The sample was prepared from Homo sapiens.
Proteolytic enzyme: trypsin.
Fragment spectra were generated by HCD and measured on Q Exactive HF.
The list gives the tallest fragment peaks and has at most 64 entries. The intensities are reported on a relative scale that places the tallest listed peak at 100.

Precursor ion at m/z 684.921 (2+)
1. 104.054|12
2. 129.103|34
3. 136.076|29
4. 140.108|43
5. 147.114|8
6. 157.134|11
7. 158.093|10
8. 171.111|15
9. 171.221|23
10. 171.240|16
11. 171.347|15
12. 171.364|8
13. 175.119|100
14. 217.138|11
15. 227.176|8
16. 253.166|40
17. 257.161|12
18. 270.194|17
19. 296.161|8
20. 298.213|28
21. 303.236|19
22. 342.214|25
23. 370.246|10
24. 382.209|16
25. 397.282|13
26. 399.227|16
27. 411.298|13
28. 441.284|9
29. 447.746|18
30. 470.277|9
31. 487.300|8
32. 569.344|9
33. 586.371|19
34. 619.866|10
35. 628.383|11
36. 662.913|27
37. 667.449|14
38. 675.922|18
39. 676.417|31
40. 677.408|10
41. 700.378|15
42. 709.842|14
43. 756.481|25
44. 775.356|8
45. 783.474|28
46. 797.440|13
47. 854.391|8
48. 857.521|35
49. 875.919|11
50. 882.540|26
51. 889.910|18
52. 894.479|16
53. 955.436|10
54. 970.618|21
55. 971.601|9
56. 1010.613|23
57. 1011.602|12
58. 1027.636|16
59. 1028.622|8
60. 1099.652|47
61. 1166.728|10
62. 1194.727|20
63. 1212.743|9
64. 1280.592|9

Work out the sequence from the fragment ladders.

With a charge of 2+, the precursor at m/z 684.921 amounts to 1367.827 Da as a neutral molecule.

y ions read from the C-terminal end; the starting point is water plus a proton (19.018):
y1 175.119: +156.101 = R
y ion 487.300: +312.181 = unidentified residues
y ion 586.371: +99.071 = V
y ion 756.481: +170.110 = a mass that would fit A + V, or G + L/I
y ion 857.521: +101.040 = T
y ion 970.618: +113.097 = L/I
y ion 1099.652: +129.034 = E
From the final y ion to the whole peptide (MH+): 269.18 = a mass that would fit L/I + R

Start at 1.007 (a proton) and follow the b series from the N-terminus:
b2 270.194: +269.187 = a mass that would fit L/I + R
b ion 783.474: +513.280 = unidentified residues
b ion 882.540: +99.066 = V
b ion 1010.613: +128.073 = Q
b ion 1194.727: +184.114 = a mass that would fit A + L/I
From the last b ion up to MH+ less water: 156.10 = R

From these steps alone: {269.187}ELT{170.110}VQ{184.114}R. L is written for L/I.

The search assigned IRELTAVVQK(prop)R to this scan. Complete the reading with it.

Gap 269.187 -> IR (269.185)
Gap 170.110 -> AV (170.106)
Gap 184.114 -> K(prop) (184.121)
Peptide mass: 1367.825 Da (calculated).

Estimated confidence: 90%
Marked peaks:
158.093,y1-17
175.119,y1
253.166,b2-17
270.194,b2
342.214,y2-17
382.209,b3-17
470.277,y3-17
487.300,y3
569.344,y4-17
586.371,y4
619.866,y10-17^2
628.383,y10^2
675.922,prec-18^2
676.417,prec-17^2
756.481,y6
783.474,b7
857.521,y7
882.540,b8
970.618,y8
1010.613,b9
1099.652,y9
1166.728,a10
1194.727,b10